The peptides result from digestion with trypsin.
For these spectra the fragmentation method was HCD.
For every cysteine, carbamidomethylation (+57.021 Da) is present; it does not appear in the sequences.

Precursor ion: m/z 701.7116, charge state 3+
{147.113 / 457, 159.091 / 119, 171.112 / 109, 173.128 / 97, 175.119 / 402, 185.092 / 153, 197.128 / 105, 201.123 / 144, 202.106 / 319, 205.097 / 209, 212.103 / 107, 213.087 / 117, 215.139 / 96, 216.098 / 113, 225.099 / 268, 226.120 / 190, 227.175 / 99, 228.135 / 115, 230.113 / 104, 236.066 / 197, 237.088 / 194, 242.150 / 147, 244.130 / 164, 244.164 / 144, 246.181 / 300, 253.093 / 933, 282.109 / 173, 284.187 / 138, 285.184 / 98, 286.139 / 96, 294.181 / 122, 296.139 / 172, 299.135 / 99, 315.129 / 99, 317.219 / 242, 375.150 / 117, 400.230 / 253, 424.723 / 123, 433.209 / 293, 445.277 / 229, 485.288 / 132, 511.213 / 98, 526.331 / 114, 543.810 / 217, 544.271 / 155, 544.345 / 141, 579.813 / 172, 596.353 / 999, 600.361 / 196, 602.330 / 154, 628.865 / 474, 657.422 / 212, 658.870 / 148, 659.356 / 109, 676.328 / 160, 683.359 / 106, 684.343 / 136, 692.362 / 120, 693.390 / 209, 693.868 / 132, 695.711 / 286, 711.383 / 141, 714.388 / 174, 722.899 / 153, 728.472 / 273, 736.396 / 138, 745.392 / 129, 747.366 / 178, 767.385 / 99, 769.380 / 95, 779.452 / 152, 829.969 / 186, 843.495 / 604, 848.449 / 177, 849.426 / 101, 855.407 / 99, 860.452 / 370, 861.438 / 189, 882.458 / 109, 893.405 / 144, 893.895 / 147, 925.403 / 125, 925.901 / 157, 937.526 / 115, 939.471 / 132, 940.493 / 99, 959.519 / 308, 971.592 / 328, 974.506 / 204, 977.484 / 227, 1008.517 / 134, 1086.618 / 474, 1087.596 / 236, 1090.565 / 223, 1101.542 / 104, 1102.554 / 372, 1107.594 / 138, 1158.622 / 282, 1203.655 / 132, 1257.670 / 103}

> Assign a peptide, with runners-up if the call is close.
QTSQTLQLLIEHDPVPQR
ID confidence: very high

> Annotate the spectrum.
175.119 = y1, 400.230 = y3, 596.353 = y5, 711.383 = y6, 848.449 = y7, 424.723 = y7 2+, 977.484 = y8, 1090.565 = y9, 1203.655 = y10, 602.330 = y10 2+, 658.870 = y11 2+, 722.899 = y12 2+, 779.452 = y13 2+, 829.969 = y14 2+, 937.526 = y16 2+, 230.113 = b2, 714.388 = y12-NH3 2+, 212.103 = b2-H2O, 213.087 = b2-NH3, 299.135 = b3-H2O, 769.380 = b7-H2O, 882.458 = b8-H2O, 745.392 = b13-H2O 2+, 695.711 = precursor-H2O 3+, 294.181 = internal PVP

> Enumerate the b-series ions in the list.
b2.

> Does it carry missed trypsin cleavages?
The peptide contains none.

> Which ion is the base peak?
At m/z 596.353 the ion is y5, which denotes the last 5 residues (PVPQR), charge 1+.

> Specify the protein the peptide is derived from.
LIM domain kinase 2 (Limk2, O54785), residues 226 to 243.